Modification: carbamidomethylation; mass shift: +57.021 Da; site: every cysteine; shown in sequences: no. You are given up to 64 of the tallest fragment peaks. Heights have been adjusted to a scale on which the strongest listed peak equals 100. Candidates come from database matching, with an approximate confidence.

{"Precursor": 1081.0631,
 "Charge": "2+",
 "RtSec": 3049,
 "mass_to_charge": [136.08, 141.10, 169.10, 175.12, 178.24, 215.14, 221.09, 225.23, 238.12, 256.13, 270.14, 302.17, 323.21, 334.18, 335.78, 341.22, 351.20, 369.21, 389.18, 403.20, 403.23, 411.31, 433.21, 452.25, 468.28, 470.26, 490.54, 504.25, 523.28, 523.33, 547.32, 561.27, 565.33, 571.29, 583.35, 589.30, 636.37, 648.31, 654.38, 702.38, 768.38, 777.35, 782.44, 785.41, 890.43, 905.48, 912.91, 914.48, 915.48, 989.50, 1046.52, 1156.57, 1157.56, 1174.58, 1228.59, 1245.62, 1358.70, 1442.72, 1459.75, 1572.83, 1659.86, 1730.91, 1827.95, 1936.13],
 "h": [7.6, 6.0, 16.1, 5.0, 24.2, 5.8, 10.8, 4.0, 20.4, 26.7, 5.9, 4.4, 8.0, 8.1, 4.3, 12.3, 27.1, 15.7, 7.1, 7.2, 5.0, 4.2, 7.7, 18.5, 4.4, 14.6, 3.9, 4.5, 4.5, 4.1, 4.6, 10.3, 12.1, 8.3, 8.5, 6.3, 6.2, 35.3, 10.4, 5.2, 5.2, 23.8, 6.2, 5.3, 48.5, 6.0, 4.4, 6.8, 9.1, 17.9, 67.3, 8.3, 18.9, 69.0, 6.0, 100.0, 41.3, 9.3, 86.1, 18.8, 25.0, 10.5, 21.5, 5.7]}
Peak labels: y(1) (175.12), y(4) (433.21), y(5) (504.25), y(6) (561.27), y(7) (648.31), y(8) (777.35), y(9) (890.43), y(10) (989.50), y(11) (1046.52), y(12) (1174.58), y(13) (1245.62), y(14) (1358.70), y(15) (1459.75), y(16) (1572.83), y(17) (1659.86), y(18) (1730.91), y(19) (1827.95), y(19)^2+ (914.48), b(2) (221.09), b(3) (334.18), b(6) (589.30), b(7) (702.38), y(12)-H2O (1156.57), y(12)-NH3 (1157.56), y(13)-NH3 (1228.59), y(15)-NH3 (1442.72), y(19)-H2O^2+ (905.48), b(6)-H2O (571.29), b(8)-H2O (785.41), int PA-CO (141.10), int PA (169.10), int IT (215.14), int PAS-H2O (238.12), int PAS (256.13), int SIT (302.17), int IPAS (369.21), int PASIT (470.26), int PASITL (583.35), imm Y (136.08)
Candidate peptides: {"YGIPASITLAQGVLESGAGNSR": "secure, 99%"}
PTMs: none; Theoretical neutral mass: 2160.1175 Da; Mass error: -2.7 ppm; Share of listed intensity explained: 80%; Bonds covered: 18 of 21; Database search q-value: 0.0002; Precursor neutral mass: 2160.112 Da; Order taken from the database: Y1-G2, G19-S21

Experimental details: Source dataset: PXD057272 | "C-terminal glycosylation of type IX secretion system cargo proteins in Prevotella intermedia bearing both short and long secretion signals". The specimen is from Prevotella intermedia ATCC 25611 = DSM 20706. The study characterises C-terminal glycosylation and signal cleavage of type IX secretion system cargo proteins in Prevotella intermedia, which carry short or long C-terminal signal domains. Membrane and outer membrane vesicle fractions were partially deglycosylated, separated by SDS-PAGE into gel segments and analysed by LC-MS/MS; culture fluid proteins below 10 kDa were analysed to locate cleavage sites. Sample conditions: strain: ATCC 25611; medium: brain-heart infusion and tryptic soy broth with hemin, vitamin K and cysteine; time: 24 h growth. The protease used was trypsin. The mass spectrometer used was Orbitrap Fusion Lumos, with HCD as the fragmentation method.